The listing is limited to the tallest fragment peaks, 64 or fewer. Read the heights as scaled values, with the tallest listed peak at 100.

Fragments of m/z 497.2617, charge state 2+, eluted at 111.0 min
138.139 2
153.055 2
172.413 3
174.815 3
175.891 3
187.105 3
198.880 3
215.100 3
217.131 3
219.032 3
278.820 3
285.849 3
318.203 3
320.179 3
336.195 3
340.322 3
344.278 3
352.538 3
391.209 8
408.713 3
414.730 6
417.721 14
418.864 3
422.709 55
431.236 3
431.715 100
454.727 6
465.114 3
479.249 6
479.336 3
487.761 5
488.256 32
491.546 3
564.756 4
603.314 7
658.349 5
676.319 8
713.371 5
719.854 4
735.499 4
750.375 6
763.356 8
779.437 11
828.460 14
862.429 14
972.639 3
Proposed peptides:
1. SRFPGMSVL, 0.99
Formula: C44H72N12O12S
Calculated monoisotopic mass: 992.5113 Da
Explained intensity: 62%
Taxon: Homo sapiens
Precursor neutral mass: 992.509 Da
What each peak is: {"318.203": "y3", "391.209": "b3", "422.709": "b8-H2O 2+", "431.236": "y4-H2O", "431.715": "b8 2+", "488.256": "b4", "603.314": "y6", "676.319": "b6", "750.375": "y7", "763.356": "b7", "862.429": "b8"}

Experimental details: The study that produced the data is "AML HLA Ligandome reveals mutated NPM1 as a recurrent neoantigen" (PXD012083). The sample derives from Homo sapiens. The sample: material: peripheral blood mononuclear cells; clinical group: acute myeloid leukemia; extract: HLA-bound peptides (immunoprecipitation). The peptides were analyzed without enzymatic digestion. The spectra were recorded with CID fragmentation.